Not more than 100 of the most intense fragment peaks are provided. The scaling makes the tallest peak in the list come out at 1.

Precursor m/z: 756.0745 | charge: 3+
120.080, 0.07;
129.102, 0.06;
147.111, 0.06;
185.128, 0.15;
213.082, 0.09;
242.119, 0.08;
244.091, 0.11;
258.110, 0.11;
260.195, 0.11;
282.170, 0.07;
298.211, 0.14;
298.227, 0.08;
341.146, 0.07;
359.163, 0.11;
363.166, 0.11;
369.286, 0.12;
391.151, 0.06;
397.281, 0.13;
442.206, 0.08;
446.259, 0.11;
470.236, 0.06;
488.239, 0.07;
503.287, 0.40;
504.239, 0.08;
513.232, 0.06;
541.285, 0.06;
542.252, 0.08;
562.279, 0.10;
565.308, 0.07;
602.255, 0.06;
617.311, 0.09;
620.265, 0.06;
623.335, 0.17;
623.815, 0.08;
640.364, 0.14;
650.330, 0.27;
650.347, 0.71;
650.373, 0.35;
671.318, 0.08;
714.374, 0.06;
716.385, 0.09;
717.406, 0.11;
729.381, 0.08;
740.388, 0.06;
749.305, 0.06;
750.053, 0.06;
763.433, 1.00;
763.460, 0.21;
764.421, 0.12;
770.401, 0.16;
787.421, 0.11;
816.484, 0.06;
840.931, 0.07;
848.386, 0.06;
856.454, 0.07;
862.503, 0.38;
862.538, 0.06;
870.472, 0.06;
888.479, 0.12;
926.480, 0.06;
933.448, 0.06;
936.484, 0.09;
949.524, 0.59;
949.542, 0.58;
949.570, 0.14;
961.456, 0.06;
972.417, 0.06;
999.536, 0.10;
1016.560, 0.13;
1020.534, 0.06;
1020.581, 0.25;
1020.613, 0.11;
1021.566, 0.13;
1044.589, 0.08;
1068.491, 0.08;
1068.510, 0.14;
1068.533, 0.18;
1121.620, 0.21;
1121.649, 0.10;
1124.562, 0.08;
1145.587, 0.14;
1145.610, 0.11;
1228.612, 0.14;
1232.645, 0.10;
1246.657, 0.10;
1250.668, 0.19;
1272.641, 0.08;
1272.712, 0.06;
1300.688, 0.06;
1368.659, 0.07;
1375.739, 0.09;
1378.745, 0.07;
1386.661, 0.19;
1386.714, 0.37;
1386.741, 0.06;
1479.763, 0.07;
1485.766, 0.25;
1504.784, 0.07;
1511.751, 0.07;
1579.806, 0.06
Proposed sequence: LALVNEFTQETASVIFGGEIK
Est. probability: 0.99
Modifications: none | Theoretical neutral mass: 2265.1893 Da | Precursor error: +5.5 ppm | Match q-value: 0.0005 | Protein: Protein disulfide-isomerase (A0A0K0E899) | Residues: 236-256 | Species: Strongyloides stercoralis | Observed mass: 2265.202 Da | Stretches of unproven order: L1-A2, N5-E6, G18-E19
Assigned peaks: 147.11 -> y1 +K | 260.20 -> y2 +I | 446.26 -> y4 +GE | 503.29 -> y5 +G | 650.35 -> y6 +F | 763.43 -> y7 +I | 862.50 -> y8 +V | 949.54 -> y9 +S | 1020.58 -> y10 +A | 1121.62 -> y11 +T | 1250.67 -> y12 +E | 1378.75 -> y13 +Q | 1479.76 -> y14 +T | 740.39 -> y14++ | 185.13 -> b2 +LA | 298.21 -> b3 +L | 397.28 -> b4 +V | 640.36 -> b6 +NE | 787.42 -> b7 +F | 888.48 -> b8 +T | 1016.56 -> b9 +Q | 1145.59 -> b10 +E | 129.10 -> y1-H2O | 1232.65 -> y12-H2O | 617.31 -> y12-NH3++ | 1068.53 -> y20-NH3++ | 623.34 -> b6-NH3 | 770.40 -> b7-NH3 | 870.47 -> b8-H2O | 1228.61 -> b11-H2O | 1386.71 -> b13-H2O | 1485.77 -> b14-H2O | 369.29 -> a4 | 750.05 -> p-H2O+++ | 244.09 -> internal NE | 258.11 -> internal QE | 120.08 -> immonium F

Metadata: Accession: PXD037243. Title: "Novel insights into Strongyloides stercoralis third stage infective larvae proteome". Taxon: Strongyloides stercoralis. The study characterises the proteome of Strongyloides stercoralis infective third-stage larvae (iL3) cultured from the stool of an infected person. Identified proteins were annotated by GO and InterPro terms and screened for low homology and predicted B-cell epitopes to propose serodiagnostic candidates. There is no comparison between conditions. Sample conditions: material: infective third-stage larvae (iL3); time: 3 days agar plate culture; extract: RapiGest SF in TEAB lysate, tryptic digest. enzyme=trypsin. The instrument was TripleTOF 5600.